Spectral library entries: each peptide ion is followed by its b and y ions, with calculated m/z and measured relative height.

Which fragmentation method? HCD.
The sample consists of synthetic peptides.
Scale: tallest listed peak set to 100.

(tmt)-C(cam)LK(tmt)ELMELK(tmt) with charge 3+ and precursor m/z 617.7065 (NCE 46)
376.2757	78	y1
390.2009	100	b1
430.7751	19	b3^2
489.3598	65	y2
495.2964	92	b4^2
503.2849	40	b2
551.8384	44	b5^2
617.3586	35	b6^2
618.4024	42	y3
681.8799	34	b7^2
731.4594	11	y8^2
749.4429	46	y4
860.5428	9	b3
862.5269	42	y5
989.5854	17	b4
991.5695	30	y6
1102.6694	14	b5
1233.7100	8	b6

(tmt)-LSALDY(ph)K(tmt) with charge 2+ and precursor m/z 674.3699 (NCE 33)
343.2543	85	b1
376.2757	18	y1
424.2119	3	y4^2
430.2863	42	b2
501.3234	37	b3
614.4075	25	b4
619.3054	100	y2
729.4344	82	b5
734.3323	27	y3
847.4164	23	y4
918.4535	19	y5
972.4641	4	b6
1005.4855	45	y6

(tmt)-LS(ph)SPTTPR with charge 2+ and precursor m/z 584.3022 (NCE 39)
175.1190	67	y1
272.1717	100	y2
343.2543	89	b1
373.2194	17	y3
474.2671	7	y4
510.2526	10	b2
571.3198	68	y5
597.2847	11	b3
658.3519	66	y6
795.3851	3	b5

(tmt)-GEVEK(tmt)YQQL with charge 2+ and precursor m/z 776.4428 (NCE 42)
132.1019	3	y1
260.1605	5	y2
287.1917	27	b1
416.2343	100	b2
501.3052	36	b5^2
515.3027	50	b3
568.8293	48	y7^2
582.8369	25	b6^2
644.3453	80	b4
646.8661	33	b7^2
710.8954	10	b8^2
908.5403	14	y5
1001.6031	5	b5
1037.5829	7	y6
1265.6938	5	y8

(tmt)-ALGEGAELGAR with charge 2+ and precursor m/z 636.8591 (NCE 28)
175.1190	40	y1
301.2073	51	b1
303.1775	5	y3
414.2914	50	b2
416.2616	100	y4
471.3128	10	b3
545.3042	3	y5
600.3555	52	b4
616.3413	9	y6
657.3769	10	b5
673.3628	51	y7
728.4140	18	b6
802.4053	8	y8
857.4566	75	b7
859.4268	39	y9
970.5406	18	b8
972.5109	34	y10
1027.5621	13	b9
1098.5992	18	b10

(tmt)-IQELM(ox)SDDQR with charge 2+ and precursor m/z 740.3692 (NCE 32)
175.1190	9	y1
303.1775	100	y2
343.2543	15	b1
384.1530	1	y6^2
418.2045	16	y3
471.3128	8	b2
533.2314	2	y4
600.3555	15	b3
620.2634	3	y5
713.4395	14	b4
767.2988	1	y6
860.4749	3	b5
880.3829	2	y7
1009.4255	2	y8
1062.5339	5	b7
1137.4841	4	y9
1177.5608	14	b8
1305.6194	2	b9

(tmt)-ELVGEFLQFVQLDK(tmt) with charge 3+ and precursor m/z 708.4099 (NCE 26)
246.1550	3	y2^2
366.7263	11	y4^2
376.2757	34	y1
416.2605	7	y5^2
472.2969	2	b2
489.7947	6	y6^2
491.3027	98	y2
553.8240	4	y7^2
571.3653	10	b3
604.3867	81	y3
628.3867	2	b4
732.4453	100	y4
757.4293	38	b5
831.5137	41	y5
904.4977	79	b6
978.5822	24	y6
1017.5818	38	b7
1106.6407	7	y7
1145.6404	53	b8
1292.7089	20	b9
1391.7772	14	b10

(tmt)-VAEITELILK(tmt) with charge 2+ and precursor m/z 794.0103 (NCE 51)
329.2386	69	b1
376.2757	27	y1
400.2757	57	b2
489.3598	17	y2
529.3184	100	b3
602.4438	4	y3
642.4024	26	b4
743.4501	19	b5
872.4927	21	b6
985.5767	3	b7

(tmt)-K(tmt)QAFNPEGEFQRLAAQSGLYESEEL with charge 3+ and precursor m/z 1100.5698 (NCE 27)
132.1019	19	y1
261.1445	38	y2
294.2177	4	b1^2
358.2470	8	b2^2
390.1871	17	y3
393.7655	17	b3^2
467.2997	23	b4^2
477.2191	35	y4
524.3212	98	b5^2
572.8476	6	b6^2
587.4281	6	b1
606.2617	27	y5
637.3689	73	b7^2
665.8796	15	b8^2
715.4867	4	b2
730.4009	44	b9^2
769.3250	44	y6
786.5238	4	b3
803.9351	19	b10^2
867.9644	17	b11^2
882.4091	4	y7
933.5922	10	b4
939.4305	8	y8
946.0150	31	b12^2
1002.5570	48	b13^2
1026.4626	21	y9
1038.0756	100	b14^2
1073.5941	81	b15^2
1127.0371	12	y20^2
1137.6234	83	b16^2
1154.5211	15	y10
1181.1394	40	b17^2
1209.6501	23	b18^2
1225.5583	15	y11
1266.1921	71	b19^2
1273.7305	4	b7
1296.5955	4	y12
1347.7239	38	b20^2
1412.2451	29	b21^2
1455.7611	8	b22^2
1459.7946	2	b9
1520.2825	10	b23^2

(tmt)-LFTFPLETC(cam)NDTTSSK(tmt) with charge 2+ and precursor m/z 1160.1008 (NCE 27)
343.2543	35	b1
376.2757	16	y1
463.3078	10	y2
490.3227	29	b2
550.3398	13	y3
591.3704	42	b3
651.3875	8	y4
738.4388	100	b4
752.4351	35	y5
791.3850	16	y12^2
835.4915	2	b5
864.9193	9	y13^2
867.4621	6	y6
948.5756	8	b6
981.5050	7	y7
988.9773	5	y15^2
1077.6182	20	b7
1141.5356	8	y8
1178.6659	6	b8
1242.5834	16	y9
1338.6965	1	b9
1371.6260	5	y10
1581.7628	27	y12
1728.8312	4	y13
1976.9473	2	y15

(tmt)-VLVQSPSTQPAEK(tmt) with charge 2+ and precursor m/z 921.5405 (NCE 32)
329.2386	54	b1
376.2757	33	y1
442.3227	62	b2
505.3183	13	y2
541.3911	57	b3
543.8033	4	y8^2
576.3555	3	y3
587.3193	2	y9^2
669.4497	53	b4
673.4082	100	y4
756.4817	51	b5
801.4668	10	y5
902.5145	9	y6
940.5665	5	b7
989.5465	6	y7
1041.6141	9	b8
1086.5992	63	y8
1169.6727	23	b9
1173.6312	37	y9
1301.6898	22	y10
1337.7626	2	b11
1400.7583	15	y11
1466.8052	6	b12
1513.8423	15	y12

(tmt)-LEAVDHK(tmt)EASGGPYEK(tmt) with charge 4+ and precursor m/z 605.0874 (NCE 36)
343.2543	8	b1
376.2757	66	y1
383.2209	27	y4^2
417.9202	34	b7^3
447.7478	14	b6^2
460.9344	58	b8^3
472.2969	16	b2
484.6135	31	b9^3
505.3183	100	y2
513.6241	16	b10^3
532.6313	21	b11^3
543.3340	25	b3
551.6384	53	b12^3
554.3068	9	y11^3
583.9894	24	b13^3
626.3767	14	b7^2
642.4024	17	b4
668.3817	89	y3
690.8980	19	b8^2
726.4166	16	b9^2
757.4293	87	b5
762.4271	11	y10^2
765.4344	35	y4
769.9326	9	b10^2
798.4433	35	b11^2
822.4559	19	y5
826.9540	84	b12^2
879.4774	23	y6
894.4882	5	b6
966.5094	28	y7
1037.5465	9	y8
1166.5891	7	y9

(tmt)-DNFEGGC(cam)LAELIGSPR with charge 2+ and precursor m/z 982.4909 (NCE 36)
175.1190	11	y1
272.1717	30	y2
345.1971	65	b1
359.2037	9	y3
416.2252	32	y4
459.2401	46	b2
529.3093	20	y5
606.3085	37	b3
642.3933	59	y6
735.3511	72	b4
771.4359	16	y7
792.3726	22	b5
842.4730	25	y8
849.3940	23	b6
955.5571	18	y9
1009.4247	60	b7
1115.5878	13	y10
1122.5087	40	b8
1172.6093	22	y11
1193.5459	38	b9
1229.6307	100	y12
1322.5884	85	b10
1358.6732	48	y13
1435.6725	41	b11
1505.7417	28	y14
1548.7566	16	b12
1605.7781	8	b13
1619.7847	54	y15
1692.8101	5	b14
1789.8628	10	b15